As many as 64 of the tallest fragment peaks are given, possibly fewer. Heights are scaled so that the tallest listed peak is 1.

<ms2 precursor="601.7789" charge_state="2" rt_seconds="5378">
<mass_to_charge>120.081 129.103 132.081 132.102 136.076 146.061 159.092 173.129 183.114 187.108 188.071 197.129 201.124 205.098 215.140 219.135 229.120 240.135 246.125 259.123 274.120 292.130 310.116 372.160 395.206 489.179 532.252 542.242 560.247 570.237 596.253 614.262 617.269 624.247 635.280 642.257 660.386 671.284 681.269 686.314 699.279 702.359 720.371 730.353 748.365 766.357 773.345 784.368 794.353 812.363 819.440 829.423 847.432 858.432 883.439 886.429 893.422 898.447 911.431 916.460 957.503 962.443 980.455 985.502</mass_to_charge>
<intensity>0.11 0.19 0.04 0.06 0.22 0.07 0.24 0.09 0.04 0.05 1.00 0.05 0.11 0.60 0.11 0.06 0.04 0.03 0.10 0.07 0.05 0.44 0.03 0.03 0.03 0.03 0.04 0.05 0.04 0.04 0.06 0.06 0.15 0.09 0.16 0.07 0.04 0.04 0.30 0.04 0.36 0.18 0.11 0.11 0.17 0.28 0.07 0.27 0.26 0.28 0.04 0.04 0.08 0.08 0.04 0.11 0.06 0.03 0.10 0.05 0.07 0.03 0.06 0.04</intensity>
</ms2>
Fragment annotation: 159.092 immonium W, 205.098 y1, 215.140 a2, 274.120 y2-H2O, 292.130 y2, 310.116 int(DHG), 372.160 b3-H2O, 614.262 a5, 624.247 b5-H2O, 635.280 b6-CH4SO, 642.257 b5, 671.284 a6, 681.269 b6-H2O, 699.279 b6, 748.365 b7-CH4SO, 784.368 a7, 794.353 b7-H2O, 812.363 b7, 847.432 b8-CH4SO, 883.439 a8, 893.422 b8-H2O, 911.431 b8, 980.455 b9-H2O
Shortlist: {"ELM(+15.99)DHGIVSW": "98%"}
Formula: C53H79N13O17S | Calculated monoisotopic mass: 1201.5438 Da | Error: -0.4 ppm | Share of listed intensity explained: 49%

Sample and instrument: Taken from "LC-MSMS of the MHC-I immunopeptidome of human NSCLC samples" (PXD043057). Species: Homo sapiens. Experimental condition: material: lung tumor tissue; clinical group: non-small cell lung carcinoma; extract: MHC class I immunoprecipitation (W6/32), eluted peptides. No protease was added before measurement. Mass spectrometer: orbitrap.